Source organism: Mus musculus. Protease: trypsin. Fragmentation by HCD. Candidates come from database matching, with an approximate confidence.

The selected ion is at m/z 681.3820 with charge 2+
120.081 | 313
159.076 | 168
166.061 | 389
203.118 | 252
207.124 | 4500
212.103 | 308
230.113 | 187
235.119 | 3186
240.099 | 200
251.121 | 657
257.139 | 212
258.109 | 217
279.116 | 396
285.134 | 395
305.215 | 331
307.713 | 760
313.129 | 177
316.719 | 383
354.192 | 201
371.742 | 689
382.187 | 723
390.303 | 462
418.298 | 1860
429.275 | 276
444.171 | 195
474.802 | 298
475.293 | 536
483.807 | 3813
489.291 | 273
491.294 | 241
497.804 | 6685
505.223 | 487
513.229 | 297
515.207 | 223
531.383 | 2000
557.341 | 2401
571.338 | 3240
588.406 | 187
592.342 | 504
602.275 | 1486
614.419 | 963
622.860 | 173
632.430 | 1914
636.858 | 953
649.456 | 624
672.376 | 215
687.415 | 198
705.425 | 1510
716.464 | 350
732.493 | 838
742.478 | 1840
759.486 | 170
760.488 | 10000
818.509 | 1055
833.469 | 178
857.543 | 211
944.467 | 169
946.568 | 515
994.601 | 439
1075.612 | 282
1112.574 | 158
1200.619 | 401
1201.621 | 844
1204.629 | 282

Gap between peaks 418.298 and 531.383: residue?
A gap of 113.085 fits leucine or isoleucine (L/I), residue mass 113.084.

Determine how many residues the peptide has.
A total of 9 residues.

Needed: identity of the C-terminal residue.
Alanine, i.e. A.

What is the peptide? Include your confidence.
[TMTpro]-ILTQPHFMA
Confidence: 99%

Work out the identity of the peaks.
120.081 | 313 [immonium F]
159.076 | 168 [?]
166.061 | 389 [?]
203.118 | 252 [?]
207.124 | 4500 [internal-PH-CO]
212.103 | 308 [internal-TQ-H2O]
230.113 | 187 [internal-TQ]
235.119 | 3186 [internal-PH]
240.099 | 200 [?]
251.121 | 657 [internal-FM-CO]
257.139 | 212 [internal-HF-CO]
258.109 | 217 [?]
279.116 | 396 [internal-FM]
285.134 | 395 [internal-HF]
305.215 | 331 [cleaved tag]
307.713 | 760 [?]
313.129 | 177 [?]
316.719 | 383 [?]
354.192 | 201 [?]
371.742 | 689 [?]
382.187 | 723 [internal-PHF]
390.303 | 462 [a(1)]
418.298 | 1860 [b(1)]
429.275 | 276 [?]
444.171 | 195 [?]
474.802 | 298 [?]
475.293 | 536 [?]
483.807 | 3813 [?]
489.291 | 273 [b(6)-NH3 2+]
491.294 | 241 [?]
497.804 | 6685 [b(6) 2+]
505.223 | 487 [y(4)]
513.229 | 297 [internal-PHFM]
515.207 | 223 [?]
531.383 | 2000 [b(2)]
557.341 | 2401 [?]
571.338 | 3240 [b(7) 2+]
588.406 | 187 [?]
592.342 | 504 [?]
602.275 | 1486 [y(5)]
614.419 | 963 [b(3)-H2O]
622.860 | 173 [?]
632.430 | 1914 [b(3)]
636.858 | 953 [b(8) 2+]
649.456 | 624 [?]
672.376 | 215 [p-H2O 2+]
687.415 | 198 [?]
705.425 | 1510 [?]
716.464 | 350 [?]
732.493 | 838 [a(4)]
742.478 | 1840 [b(4)-H2O]
759.486 | 170 [?]
760.488 | 10000 [b(4)]
818.509 | 1055 [?]
833.469 | 178 [?]
857.543 | 211 [b(5)]
944.467 | 169 [y(8)]
946.568 | 515 [?]
994.601 | 439 [b(6)]
1075.612 | 282 [?]
1112.574 | 158 [?]
1200.619 | 401 [?]
1201.621 | 844 [?]
1204.629 | 282 [?]

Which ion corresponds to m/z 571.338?
The ion b(7) 2+ gives the peak at m/z 571.338; it corresponds to the first 7 residues (ILTQPHF), charge 2+.

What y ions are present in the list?
y4, y5 and y8.

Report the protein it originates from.
Peripheral plasma membrane protein CASK (Cask, O70589), residues 431 to 439.